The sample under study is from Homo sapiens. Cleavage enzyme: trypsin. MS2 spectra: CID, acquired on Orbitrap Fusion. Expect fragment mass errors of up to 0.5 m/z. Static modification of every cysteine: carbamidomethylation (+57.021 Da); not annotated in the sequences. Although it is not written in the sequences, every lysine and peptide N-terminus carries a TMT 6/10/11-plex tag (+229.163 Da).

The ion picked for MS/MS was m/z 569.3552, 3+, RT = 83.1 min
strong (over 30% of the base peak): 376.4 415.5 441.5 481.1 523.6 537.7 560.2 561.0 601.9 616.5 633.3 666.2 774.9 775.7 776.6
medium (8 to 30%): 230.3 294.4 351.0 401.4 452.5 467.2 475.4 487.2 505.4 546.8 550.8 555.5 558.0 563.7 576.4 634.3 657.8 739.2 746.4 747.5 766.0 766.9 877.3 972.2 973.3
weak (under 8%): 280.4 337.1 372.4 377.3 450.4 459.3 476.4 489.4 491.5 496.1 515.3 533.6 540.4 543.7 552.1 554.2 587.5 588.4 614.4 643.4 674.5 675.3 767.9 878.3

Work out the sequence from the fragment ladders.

Precursor: m/z 569.3552; charge: 3+; neutral mass: 1705.044 Da.

Starting from water plus a proton (19.018), the y series reads from the C-terminus:
y1 376.4: +357.4 = K(+229.16)
y2 505.4: +129.0 = E
y3 576.4: +71.0 = A
y4 633.3: +56.9 = G
y5 746.4: +113.1 = L/I
y6 877.3: +130.9 = M
Step from the last y ion to MH+: 828.8 = a stretch of undetermined residues

These singly charged ions give only part of the sequence: [828.8]MLGAEK. Read L as L or I.

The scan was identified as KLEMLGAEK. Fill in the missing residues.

Gap 828.8 -> (tmt)-K(tmt)LE (828.547)
Peptide mass: 1705.042 Da (calculated).

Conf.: confident
Assigned peaks:
294.4,b1^2
351.0,b2^2
376.4,y1
377.3,y1+i
415.5,b3^2
481.1,b4^2
487.2,y2-H2O
505.4,y2
537.7,b5^2
560.2,y8^2
563.7,p-H2O^3
576.4,y3
587.5,b1
601.9,b7^2
633.3,y4
634.3,y4+i
666.2,b8^2
746.4,y5
747.5,y5+i
877.3,y6
878.3,y6+i